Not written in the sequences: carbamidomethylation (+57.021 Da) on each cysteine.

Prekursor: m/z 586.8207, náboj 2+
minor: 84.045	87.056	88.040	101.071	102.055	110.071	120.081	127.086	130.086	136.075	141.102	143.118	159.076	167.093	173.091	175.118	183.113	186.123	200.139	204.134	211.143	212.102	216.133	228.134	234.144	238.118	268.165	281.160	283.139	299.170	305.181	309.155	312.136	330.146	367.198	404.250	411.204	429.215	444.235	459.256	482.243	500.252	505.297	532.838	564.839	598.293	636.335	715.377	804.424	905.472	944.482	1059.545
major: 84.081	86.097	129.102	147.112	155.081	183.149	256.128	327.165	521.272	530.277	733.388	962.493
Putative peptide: LPGTAPMTVASK
Estimated confidence: firm
Modifications: none
Precursor mass error: -0.2 ppm
Explained intensity: 75%
Backbone bonds with an ion: 11 of 11
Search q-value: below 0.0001
Source protein: Mpv17-like protein 2 (PTTT1_LOCUS23503, A0A8J9X502)
Location: 77-88
Species: Phaeodactylum tricornutum
Residues whose order the peaks leave open: none
Interpreted peaks:
84.08,Imm-K-NH3
86.10,Imm-L/I
127.09,int PG-CO
129.10,y1-H2O
130.09,y1-NH3
147.11,y1
155.08,int PG
159.08,int GT
173.09,int TA
183.15,a2
211.14,b2
216.13,y2-H2O
234.14,y2
238.12,int PGT-H2O
256.13,int PGT
268.17,b3
305.18,y3
312.14,int PMT-H2O
327.17,int PGTA
330.15,int PMT
367.20,y7²⁺
404.25,y4
429.22,int PMTV
444.24,y9-H2O²⁺
500.25,int PMTVA
505.30,y5
521.27,y11-H2O²⁺
530.28,y11²⁺
636.34,y6
715.38,y7-H2O
733.39,y7
804.42,y8
905.47,y9
944.48,y10-H2O
962.49,y10
1059.55,y11

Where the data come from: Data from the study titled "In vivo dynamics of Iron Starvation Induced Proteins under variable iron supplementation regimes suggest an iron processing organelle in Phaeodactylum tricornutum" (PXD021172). Species sampled: Phaeodactylum tricornutum. Digestion: trypsin. Recorded on Q Exactive Plus.